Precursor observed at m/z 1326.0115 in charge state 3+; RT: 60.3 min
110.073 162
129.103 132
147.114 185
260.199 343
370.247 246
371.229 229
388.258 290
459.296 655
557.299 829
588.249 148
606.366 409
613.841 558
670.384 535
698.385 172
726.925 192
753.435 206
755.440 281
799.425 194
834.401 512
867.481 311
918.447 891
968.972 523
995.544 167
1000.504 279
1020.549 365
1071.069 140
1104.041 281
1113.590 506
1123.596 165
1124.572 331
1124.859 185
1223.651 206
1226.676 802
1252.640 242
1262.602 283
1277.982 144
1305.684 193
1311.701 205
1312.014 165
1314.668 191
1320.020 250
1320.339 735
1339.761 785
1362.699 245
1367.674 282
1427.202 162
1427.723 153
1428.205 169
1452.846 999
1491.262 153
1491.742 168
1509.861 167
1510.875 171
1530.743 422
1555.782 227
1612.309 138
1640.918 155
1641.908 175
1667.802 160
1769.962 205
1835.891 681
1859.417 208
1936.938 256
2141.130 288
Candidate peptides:
#1 RGWGQLTSNLLLIGMEGNVTPAHYDEQQNFFAQIK (0.95)
Formula: C178H271N49O53S
Calculated mass: 3974.9738 Da
Share of listed intensity explained: 88%
Bond coverage: 25 of 34
Species: Homo sapiens
Residues whose order the peaks leave open: R1-L6, S8-N9, G17-V19, P21-A22
Ion assignments: imm. H = 110.073; y1-18 = 129.103; y1 = 147.114; y2 = 260.199; y3-18 = 370.247; y3-17 = 371.229; y3 = 388.258; y4 = 459.296; b10^2 = 557.299; y5 = 606.366; b11^2 = 613.841; b12^2 = 670.384; b6 = 698.385; b13^2 = 726.925; y6 = 753.435; b14^2 = 755.440; b7 = 799.425; y13^2 = 834.401; y7 = 867.481; y15^2 = 918.447; y16^2 = 968.972; y8 = 995.544; b9 = 1000.504; b19^2 = 1020.549; b20^2 = 1071.069; y19^2 = 1104.041; b10 = 1113.590; y9 = 1123.596; b23^2 = 1223.651; b11 = 1226.676; y10 = 1252.640; y22^2 = 1262.602; precursor-18^3 = 1320.020; precursor-17^3 = 1320.339; b12 = 1339.761; b25^2 = 1362.699; y11 = 1367.674; b26^2 = 1427.202; b13 = 1452.846; b27^2 = 1491.262; b14 = 1509.861; b14+i = 1510.875; y12 = 1530.743; b29^2 = 1612.309; b15 = 1640.918; b15+i = 1641.908; y13 = 1667.802; b16 = 1769.962; y15 = 1835.891; y16 = 1936.938; b20 = 2141.130

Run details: Derived from Homo sapiens. Cleaved with trypsin. Ion dissociation was performed by HCD.